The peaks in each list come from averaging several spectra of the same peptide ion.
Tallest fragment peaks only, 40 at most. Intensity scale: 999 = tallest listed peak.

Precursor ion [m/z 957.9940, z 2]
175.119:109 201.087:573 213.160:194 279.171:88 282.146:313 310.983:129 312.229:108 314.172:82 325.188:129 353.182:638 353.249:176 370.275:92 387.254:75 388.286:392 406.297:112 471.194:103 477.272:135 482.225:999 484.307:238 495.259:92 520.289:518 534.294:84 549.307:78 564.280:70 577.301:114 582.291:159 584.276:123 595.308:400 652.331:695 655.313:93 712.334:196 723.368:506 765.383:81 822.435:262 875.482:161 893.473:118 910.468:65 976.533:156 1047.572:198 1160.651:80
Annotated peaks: [(279.171, "y2 +LF"), (477.272, "y4 +PT"), (534.294, "y5 +G"), (765.383, "y8 +SGS"), (282.146, "b3 +Q[Gln->pyro-Glu]AV"), (353.182, "b4 +A"), (482.225, "b5 +E"), (595.308, "b6 +I"), (652.331, "b7 +G"), (723.368, "b8 +A"), (822.435, "b9 +V"), (893.473, "b10 +A"), (577.301, "b6-H2O"), (325.188, "a4"), (201.087, "int AE"), (314.172, "int AEI")]
Sequence: Q[Gln->pyro-Glu]AVAEIGAVASGISGSGPTLF [99%]
PTMs: cyclisation to pyroglutamate on Q1
Calculated monoisotopic mass: 1913.9735 Da
Cleavages seen: 12 of 20
Protein: Homoserine kinase (thrB, P00547)
Location: 247-267
Species: Escherichia coli
Residues the ladder does not order: Q1-V3, S11-I13, S14-S16, P18-T19, L20-F21

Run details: Derived from Escherichia coli. The spectra were recorded with HCD fragmentation.